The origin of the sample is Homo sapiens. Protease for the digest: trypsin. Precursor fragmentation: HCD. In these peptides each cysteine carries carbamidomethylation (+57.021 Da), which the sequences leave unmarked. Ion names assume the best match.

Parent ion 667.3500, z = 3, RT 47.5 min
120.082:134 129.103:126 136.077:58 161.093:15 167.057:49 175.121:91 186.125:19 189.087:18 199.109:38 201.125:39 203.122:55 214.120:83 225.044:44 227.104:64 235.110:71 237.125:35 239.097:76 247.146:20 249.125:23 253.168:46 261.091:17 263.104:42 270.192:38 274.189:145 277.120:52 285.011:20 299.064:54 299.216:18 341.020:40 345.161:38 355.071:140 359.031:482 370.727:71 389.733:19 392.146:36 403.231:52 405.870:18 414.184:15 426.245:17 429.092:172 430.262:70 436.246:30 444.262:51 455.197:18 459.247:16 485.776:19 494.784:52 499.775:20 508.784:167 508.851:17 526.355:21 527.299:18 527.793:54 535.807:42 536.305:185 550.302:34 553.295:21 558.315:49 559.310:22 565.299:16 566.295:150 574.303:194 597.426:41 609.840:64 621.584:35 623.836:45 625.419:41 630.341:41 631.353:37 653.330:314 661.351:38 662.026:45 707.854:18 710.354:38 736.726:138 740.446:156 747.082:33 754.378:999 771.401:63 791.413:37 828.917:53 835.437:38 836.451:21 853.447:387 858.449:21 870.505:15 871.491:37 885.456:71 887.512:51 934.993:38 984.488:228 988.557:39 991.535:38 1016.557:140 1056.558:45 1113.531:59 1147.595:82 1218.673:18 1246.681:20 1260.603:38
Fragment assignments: 754.378 -> y6, 853.447 -> y7, 653.330 -> y5, 984.488 -> y8, 574.303 -> b9++, 508.784 -> b8++, 740.446 -> b6, 566.295 -> y4, 274.189 -> y2, 1016.557 -> b8, 120.082 -> F immonium, 175.121 -> y1, 1147.595 -> b9, 370.727 -> b6++, 235.110 -> internal DF-CO, 1113.531 -> y9, 136.077 -> Y immonium, 403.231 -> y3, 277.120 -> internal FE, 887.512 -> b7, 444.262 -> b7++, 253.168 -> b2-NH3, 623.836 -> b10++, 263.104 -> internal DF, 625.419 -> b5, 597.426 -> a5, 988.557 -> a8, 201.125 -> internal VT, 835.437 -> y7-H2O, 270.192 -> b2, 661.351 -> precursor-H2O+++, 1260.603 -> y10, 392.146 -> internal DFE, 249.125 -> internal FE-CO, 526.355 -> b4, 499.775 -> b8-H2O++, 189.087 -> internal TS, 261.091 -> internal EM, 565.299 -> b9-H2O++, 161.093 -> internal TS-CO
ID: LRKQVDFEMVTSYEVR (99%)
Calculated monoisotopic mass: 1999.0197 Da; Precursor mass error: +4.2 ppm; Explained intensity: 57%; Source protein: Protocadherin beta-16 (PCDHB16, Q9NRJ7); Taxon: Homo sapiens; Residues the ladder does not order: L1-R2, K3-Q4